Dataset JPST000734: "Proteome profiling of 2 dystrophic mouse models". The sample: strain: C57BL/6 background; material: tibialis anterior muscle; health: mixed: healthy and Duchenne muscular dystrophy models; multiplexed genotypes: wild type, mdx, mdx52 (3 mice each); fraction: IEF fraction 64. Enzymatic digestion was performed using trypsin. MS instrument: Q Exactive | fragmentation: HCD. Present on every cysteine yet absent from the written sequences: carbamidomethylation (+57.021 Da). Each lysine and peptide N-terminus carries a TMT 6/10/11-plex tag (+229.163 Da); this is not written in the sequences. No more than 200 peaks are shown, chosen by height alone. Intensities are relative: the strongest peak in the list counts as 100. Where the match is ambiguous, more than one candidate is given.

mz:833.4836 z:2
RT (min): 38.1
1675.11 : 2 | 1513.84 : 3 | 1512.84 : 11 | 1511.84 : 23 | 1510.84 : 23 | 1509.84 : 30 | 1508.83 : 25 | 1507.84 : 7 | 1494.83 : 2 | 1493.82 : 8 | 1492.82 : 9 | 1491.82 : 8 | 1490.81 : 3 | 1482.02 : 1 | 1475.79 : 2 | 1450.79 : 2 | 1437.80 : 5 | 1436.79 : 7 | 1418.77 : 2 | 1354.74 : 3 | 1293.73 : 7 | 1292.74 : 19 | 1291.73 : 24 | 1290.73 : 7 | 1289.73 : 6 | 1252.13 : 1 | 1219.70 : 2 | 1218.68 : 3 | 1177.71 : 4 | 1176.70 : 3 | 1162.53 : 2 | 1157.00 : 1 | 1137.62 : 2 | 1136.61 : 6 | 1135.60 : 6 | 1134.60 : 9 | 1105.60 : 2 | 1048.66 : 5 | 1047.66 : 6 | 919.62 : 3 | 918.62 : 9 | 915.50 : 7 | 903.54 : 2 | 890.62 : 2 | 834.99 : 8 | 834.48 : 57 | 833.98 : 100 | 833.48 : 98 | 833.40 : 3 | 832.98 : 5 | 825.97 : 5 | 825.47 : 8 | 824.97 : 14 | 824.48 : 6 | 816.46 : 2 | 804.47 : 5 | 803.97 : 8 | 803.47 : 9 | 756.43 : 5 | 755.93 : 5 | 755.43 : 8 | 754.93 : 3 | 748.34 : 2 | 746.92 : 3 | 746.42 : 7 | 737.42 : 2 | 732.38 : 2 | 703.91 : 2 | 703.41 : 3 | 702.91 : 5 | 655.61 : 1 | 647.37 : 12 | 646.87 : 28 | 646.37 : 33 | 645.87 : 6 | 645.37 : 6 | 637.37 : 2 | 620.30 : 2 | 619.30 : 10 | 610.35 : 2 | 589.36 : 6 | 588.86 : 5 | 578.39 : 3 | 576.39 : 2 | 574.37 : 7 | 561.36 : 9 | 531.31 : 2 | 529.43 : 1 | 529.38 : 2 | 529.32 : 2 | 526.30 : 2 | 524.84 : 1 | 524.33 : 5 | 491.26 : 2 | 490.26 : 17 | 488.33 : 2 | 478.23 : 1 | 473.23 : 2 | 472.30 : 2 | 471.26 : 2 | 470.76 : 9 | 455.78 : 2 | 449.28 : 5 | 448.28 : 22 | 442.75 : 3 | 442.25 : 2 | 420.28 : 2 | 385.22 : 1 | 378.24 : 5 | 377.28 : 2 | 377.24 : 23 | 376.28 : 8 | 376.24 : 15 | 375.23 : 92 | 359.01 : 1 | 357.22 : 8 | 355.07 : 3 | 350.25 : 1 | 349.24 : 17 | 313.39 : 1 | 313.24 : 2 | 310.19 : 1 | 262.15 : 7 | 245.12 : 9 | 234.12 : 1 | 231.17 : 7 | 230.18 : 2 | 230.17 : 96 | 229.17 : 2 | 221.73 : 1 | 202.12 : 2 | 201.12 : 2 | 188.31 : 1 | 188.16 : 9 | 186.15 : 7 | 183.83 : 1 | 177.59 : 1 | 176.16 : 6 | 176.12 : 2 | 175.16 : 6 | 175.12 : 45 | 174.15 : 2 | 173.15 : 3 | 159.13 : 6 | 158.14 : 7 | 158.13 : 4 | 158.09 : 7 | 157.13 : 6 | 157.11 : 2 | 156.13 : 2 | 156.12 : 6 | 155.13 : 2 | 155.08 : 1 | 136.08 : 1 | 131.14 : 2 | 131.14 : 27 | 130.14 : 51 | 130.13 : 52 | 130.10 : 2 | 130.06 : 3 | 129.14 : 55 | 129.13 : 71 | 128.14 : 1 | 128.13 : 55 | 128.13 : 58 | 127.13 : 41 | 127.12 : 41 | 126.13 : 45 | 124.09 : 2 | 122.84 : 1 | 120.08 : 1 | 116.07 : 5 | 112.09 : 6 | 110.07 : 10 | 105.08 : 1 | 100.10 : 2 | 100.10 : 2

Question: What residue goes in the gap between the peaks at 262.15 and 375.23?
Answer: Gap: 113.08 | Match: leucine or isoleucine (L/I) | Residue mass: 113.08

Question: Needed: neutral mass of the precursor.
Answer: The m/z less the proton mass (1.00728), all multiplied by 2, is 1664.953 Da.

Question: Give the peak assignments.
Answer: y1 +R 175.12, y2 +S 262.15, y3 +I 375.23, y4 +D 490.26, y5 +E 619.30, y6 +E 748.34, y7 +K 1105.60, y8 +L 1218.68, y9 +A 1289.73, y9^2 645.37, b1 +F 377.24, b2 +A 448.28, b3 +L 561.36, b4 +K 918.62, b5 +E 1047.66, b5^2 524.33, b6 +E 1176.70, b6^2 588.86, b7 +D 1291.73, b7^2 646.37, b8^2 +I 702.91, y1-18 157.11, y1-17 158.09, y2-17 245.12, y3-18 357.22, y4-17 473.23, b7-18^2 637.37, b9-18^2 737.42, a1 349.24, a2 420.28, parent-18^2 824.48, parent-17^2 824.97, parent^2 833.48, internal IS 201.12, immonium R-17 112.09, immonium F 120.08, cleaved tag 230.17, reporter 126.13, reporter 127.12, reporter 127.13, reporter 128.13, reporter 128.13, reporter 128.14, reporter 129.13, reporter 129.14, reporter 130.13, reporter 130.14, reporter 131.14, reporter 131.14, y1 iso1 176.12, cleaved tag iso1 231.17, a1 iso1 350.25, y3 iso1 376.24, b1 iso1 378.24, b2 iso1 449.28, y4 iso1 491.26, b5^2 iso1 524.84, b6^2 iso1 589.36, y5 iso1 620.30, y9^2 iso1 645.87, b7^2 iso1 646.87, b7^2 iso2 647.37, b8^2 iso1 703.41, b8^2 iso2 703.91, parent-17^2 iso1 825.47, parent-17^2 iso2 825.97, parent^2 iso1 833.98, parent^2 iso2 834.48, parent^2 iso3 834.99, b4 iso1 919.62, b5 iso1 1048.66, y9 iso1 1290.73, b7 iso1 1292.74, b7 iso2 1293.73

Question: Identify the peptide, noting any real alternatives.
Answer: FALKEEDISR
Posterior probability: 0.99

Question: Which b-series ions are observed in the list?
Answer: b1, b2, b3, b4, b5, b6, b7 and b8.

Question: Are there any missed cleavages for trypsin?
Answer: Missed sites: 1, after K4.

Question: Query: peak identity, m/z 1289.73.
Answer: It is y9 at m/z 1289.73: the last 9 residues (ALKEEDISR), charge 1+.

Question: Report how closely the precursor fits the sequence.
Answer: With a calculated m/z of 833.4824, the error comes to +1.4 ppm.